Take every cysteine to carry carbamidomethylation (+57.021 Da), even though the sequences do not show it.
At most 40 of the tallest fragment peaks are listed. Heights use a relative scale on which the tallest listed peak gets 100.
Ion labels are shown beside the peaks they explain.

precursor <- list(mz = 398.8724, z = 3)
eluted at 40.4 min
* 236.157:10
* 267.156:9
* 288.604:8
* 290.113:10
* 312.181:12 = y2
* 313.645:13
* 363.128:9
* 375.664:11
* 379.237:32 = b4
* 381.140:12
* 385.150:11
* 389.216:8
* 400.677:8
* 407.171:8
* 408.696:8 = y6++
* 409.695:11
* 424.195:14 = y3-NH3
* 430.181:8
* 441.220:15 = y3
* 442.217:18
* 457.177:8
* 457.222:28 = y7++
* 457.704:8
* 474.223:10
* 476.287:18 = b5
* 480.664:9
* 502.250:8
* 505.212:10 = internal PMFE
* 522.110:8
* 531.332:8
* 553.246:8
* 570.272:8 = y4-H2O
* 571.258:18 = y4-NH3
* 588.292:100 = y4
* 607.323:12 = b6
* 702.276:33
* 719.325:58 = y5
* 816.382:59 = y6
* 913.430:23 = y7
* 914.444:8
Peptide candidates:
#1 PALPPMFEHR [99%]
Share of listed intensity explained: 61%; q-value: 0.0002

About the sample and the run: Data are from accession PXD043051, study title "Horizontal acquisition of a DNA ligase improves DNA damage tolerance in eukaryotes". The sample was prepared from Adineta vaga. Conditions of this sample: material: whole animal soluble protein extract. The protease here was trypsin. Run on timsTOF Pro.